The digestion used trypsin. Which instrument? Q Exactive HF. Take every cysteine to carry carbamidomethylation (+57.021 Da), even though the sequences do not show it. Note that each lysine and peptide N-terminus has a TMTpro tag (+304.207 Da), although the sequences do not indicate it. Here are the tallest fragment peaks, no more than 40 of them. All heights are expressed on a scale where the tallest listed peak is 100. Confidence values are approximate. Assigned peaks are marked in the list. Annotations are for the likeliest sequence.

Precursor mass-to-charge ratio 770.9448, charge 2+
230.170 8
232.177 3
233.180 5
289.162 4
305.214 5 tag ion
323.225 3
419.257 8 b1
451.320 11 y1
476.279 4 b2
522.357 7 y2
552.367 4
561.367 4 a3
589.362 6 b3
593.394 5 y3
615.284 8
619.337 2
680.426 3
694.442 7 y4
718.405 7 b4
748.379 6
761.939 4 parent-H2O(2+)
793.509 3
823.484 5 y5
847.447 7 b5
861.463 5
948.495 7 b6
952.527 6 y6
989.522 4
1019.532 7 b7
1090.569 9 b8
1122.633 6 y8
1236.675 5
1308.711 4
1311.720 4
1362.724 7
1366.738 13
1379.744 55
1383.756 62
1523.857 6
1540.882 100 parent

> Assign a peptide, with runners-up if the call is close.
NGIEETAAK (99%)

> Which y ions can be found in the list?
y1, y2, y3, y4, y5, y6 and y8.